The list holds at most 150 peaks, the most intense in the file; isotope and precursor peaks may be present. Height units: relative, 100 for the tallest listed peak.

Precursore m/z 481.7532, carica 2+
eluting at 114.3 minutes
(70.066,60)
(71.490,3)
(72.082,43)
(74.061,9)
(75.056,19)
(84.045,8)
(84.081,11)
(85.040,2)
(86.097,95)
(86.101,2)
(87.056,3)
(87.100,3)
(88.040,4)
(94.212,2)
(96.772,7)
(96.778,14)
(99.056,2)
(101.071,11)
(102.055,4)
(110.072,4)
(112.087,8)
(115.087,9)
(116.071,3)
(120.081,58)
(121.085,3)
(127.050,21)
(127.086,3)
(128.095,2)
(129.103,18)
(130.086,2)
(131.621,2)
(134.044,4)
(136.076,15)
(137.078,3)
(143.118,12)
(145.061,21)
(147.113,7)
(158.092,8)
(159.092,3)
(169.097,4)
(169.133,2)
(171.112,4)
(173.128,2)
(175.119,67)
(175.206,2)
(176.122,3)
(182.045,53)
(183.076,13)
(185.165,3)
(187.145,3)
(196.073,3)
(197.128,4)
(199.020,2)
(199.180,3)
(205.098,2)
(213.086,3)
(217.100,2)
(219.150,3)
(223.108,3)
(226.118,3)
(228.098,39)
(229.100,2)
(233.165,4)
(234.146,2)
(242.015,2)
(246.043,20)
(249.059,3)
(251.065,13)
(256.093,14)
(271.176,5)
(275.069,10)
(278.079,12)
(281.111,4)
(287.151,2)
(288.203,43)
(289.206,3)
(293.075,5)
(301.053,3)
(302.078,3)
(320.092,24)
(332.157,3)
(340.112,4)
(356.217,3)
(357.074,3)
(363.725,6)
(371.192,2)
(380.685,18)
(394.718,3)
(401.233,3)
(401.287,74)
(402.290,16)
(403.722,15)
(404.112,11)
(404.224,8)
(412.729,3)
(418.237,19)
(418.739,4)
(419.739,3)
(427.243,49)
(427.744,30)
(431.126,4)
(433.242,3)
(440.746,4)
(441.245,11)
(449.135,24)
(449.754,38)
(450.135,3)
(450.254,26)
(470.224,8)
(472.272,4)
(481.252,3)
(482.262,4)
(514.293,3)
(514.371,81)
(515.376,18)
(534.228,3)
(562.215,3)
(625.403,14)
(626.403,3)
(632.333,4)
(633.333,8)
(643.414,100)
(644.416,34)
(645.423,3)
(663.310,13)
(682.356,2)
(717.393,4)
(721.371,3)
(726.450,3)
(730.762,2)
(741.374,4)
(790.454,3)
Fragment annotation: 175.12 y1 +R, 288.20 y2 +L, 401.29 y3 +I, 514.37 y4 +I, 643.41 y5 +E, 790.45 y6 +M[Oxidation], 320.09 b2 +[Carbamidomethyl]-DM[Oxidation], 449.14 b3 +E, 562.22 b4 +I, 158.09 y1-NH3, 271.18 y2-NH3, 625.40 y5-H2O, 726.45 y6-CH4SO, 256.09 b2-CH4SO, 302.08 b2-H2O, 431.13 b3-H2O, 145.06 a1, 449.75 p-CH4SO 2+, 356.22 int. EII, 84.05 Imm-E-H2O, 86.10 Imm-L/I, 88.04 Imm-D, 102.06 Imm-E, 112.09 Imm-R-NH3, 87.10 Imm-L/I 13C, 176.12 y1 13C, 289.21 y2 13C, 402.29 y3 13C, 450.14 b3 13C, 450.25 p-CH4SO 2+ 13C, 515.38 y4 13C, 626.40 y5-H2O 13C, 644.42 y5 13C, 645.42 y5 13C2
Likeliest peptide: [Carbamidomethyl]-DM[Oxidation]EIILR 80%; or D[Carbamidomethyl]M[Oxidation]EIILR 10%
Neutral mass: 961.492 Da

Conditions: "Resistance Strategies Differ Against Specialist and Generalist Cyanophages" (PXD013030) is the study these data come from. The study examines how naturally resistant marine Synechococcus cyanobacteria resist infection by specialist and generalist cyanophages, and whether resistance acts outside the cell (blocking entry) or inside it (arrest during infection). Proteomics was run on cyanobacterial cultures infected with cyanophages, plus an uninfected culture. Conditions of this sample: organism: Synechococcus; treatment: cyanophage infection. Digested with trypsin. Note that the data were acquired on Q Exactive with HCD fragmentation.